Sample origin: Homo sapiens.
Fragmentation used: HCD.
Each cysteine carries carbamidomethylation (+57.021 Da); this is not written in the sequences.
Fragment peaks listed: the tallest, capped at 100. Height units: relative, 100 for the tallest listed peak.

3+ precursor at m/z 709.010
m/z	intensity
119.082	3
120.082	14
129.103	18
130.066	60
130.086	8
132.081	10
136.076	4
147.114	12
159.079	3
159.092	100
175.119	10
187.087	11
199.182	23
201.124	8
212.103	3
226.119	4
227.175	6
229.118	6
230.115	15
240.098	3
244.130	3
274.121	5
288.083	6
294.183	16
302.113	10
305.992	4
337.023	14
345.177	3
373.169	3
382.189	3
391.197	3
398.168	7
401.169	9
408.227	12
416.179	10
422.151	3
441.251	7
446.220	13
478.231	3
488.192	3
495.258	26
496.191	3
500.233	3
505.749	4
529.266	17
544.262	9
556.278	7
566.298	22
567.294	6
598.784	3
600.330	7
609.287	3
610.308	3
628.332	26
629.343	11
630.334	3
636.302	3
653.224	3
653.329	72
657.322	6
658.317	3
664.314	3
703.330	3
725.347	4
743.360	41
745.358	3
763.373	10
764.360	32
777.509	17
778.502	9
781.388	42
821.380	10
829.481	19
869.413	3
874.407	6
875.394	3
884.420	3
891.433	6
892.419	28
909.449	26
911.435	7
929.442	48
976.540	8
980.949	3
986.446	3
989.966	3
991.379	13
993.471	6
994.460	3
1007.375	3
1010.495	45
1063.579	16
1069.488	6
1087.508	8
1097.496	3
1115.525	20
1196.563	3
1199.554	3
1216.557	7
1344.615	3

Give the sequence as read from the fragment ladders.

Precursor record: m/z 709.010 | charge 3+ | neutral mass 2124.008 Da.

y series read C-terminus first; origin at water plus a proton (19.018):
y1 147.114: +128.096 = K
y2 294.183: +147.069 = F
y3 408.227: +114.044 = N
y4 495.258: +87.031 = S
y5 566.298: +71.040 = A
y6 653.329: +87.031 = S
y7 781.388: +128.059 = Q
y8 909.449: +128.061 = Q
y9 1010.495: +101.046 = T
y10 1196.563: +186.068 = W
Delta (MH+ - last y): 928.45 = a gap (residues unknown)

b ions: N-terminus first, starting mass one proton (1.007):
b2 244.130: +243.123 = a gap consistent with D + K, or R + S
b4 416.179: +172.049 = a gap consistent with D + G
b5 529.266: +113.087 = L/I
b6 628.332: +99.066 = V
b7 743.360: +115.028 = D
b8 929.442: +186.082 = W
b9 1115.525: +186.083 = W
b10 1216.557: +101.032 = T
b11 1344.615: +128.058 = Q

The steps fix <gap 243.123><gap 172.049>LVDWWTQQSASNFK, where a mass stands for residues that they leave open. I and L are not distinguished.

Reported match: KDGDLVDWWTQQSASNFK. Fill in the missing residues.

243.123: KD, 243.122 by calculation
172.049: GD, 172.048 by calculation
Peptide mass: 2123.991 Da (calculated).

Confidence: 0.99
Labelled peaks:
* 147.11 = y1
* 294.18 = y2
* 408.23 = y3
* 495.26 = y4
* 566.30 = y5
* 653.33 = y6
* 781.39 = y7
* 391.20 = y7 2+
* 909.45 = y8
* 1010.50 = y9
* 505.75 = y9 2+
* 1196.56 = y10
* 598.78 = y10 2+
* 244.13 = b2
* 416.18 = b4
* 529.27 = b5
* 628.33 = b6
* 743.36 = b7
* 929.44 = b8
* 1115.53 = b9
* 1216.56 = b10
* 1344.62 = b11
* 129.10 = y1-H2O
* 130.09 = y1-NH3
* 478.23 = y4-NH3
* 636.30 = y6-NH3
* 763.37 = y7-H2O
* 764.36 = y7-NH3
* 382.19 = y7-H2O 2+
* 891.43 = y8-H2O
* 892.42 = y8-NH3
* 446.22 = y8-H2O 2+
* 993.47 = y9-NH3
* 226.12 = b2-H2O
* 398.17 = b4-H2O
* 725.35 = b7-H2O
* 911.44 = b8-H2O
* 1199.55 = b10-NH3
* 980.95 = b17-H2O 2+
* 703.33 = precursor-NH3 3+
* 159.08 = int. SA
* 201.12 = int. DL-CO
* 212.10 = int. TQ-H2O
* 229.12 = int. DL
* 230.12 = int. TQ
* 274.12 = int. DW-CO
* 288.08 = int. DGD
* 302.11 = int. DW
* 373.17 = int. WW
* 401.17 = int. DGDL
* 488.19 = int. DWW
* 120.08 = imm F
* 159.09 = imm W